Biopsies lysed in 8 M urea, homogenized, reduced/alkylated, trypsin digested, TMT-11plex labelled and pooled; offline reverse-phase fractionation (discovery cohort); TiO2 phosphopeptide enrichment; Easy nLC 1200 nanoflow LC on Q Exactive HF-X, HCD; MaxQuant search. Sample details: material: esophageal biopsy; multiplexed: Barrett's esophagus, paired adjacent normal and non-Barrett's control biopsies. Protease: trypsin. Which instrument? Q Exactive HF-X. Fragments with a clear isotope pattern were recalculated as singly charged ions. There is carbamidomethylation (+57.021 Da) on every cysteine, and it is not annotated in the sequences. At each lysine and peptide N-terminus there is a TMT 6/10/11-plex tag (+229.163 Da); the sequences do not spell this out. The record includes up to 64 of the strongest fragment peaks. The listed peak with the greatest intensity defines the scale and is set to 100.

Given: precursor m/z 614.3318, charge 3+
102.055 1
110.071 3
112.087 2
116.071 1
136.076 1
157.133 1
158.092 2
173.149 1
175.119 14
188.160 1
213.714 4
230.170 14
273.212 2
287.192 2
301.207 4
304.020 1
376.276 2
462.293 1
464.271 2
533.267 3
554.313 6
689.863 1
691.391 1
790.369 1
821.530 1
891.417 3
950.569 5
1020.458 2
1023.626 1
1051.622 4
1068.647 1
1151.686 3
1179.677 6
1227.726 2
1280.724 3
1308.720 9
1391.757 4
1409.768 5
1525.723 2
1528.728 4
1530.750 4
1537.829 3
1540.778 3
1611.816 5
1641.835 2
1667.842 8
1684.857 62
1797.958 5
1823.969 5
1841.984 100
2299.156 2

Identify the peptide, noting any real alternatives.
AYKETQETQER [99%]

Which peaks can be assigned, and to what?
| m/z | ion |
|---|---|
| 102.06 | Imm-E |
| 112.09 | Imm-R-17 |
| 136.08 | Imm-Y |
| 158.09 | y1-17 |
| 175.12 | y1 |
| 230.17 | intact tag |
| 273.21 | a1 |
| 301.21 | b1 |
| 464.27 | b2 |
| 533.27 | y4 |
| 790.37 | y6 |
| 821.53 | b3 |
| 891.42 | y7 |
| 950.57 | b4 |
| 1020.46 | y8 |
| 1023.63 | a5 |
| 1051.62 | b5 |
| 1151.69 | a6 |
| 1179.68 | b6 |
| 1280.72 | a7 |
| 1308.72 | b7 |
| 1391.76 | b8-18 |
| 1409.77 | b8 |
| 1537.83 | b9 |
| 1540.78 | y10 |

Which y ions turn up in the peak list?
y1, y4, y6, y7, y8 and y10.

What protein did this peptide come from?
Translation initiation factor IF-3, mitochondrial (MTIF3, Q9H2K0), residues 250 to 260.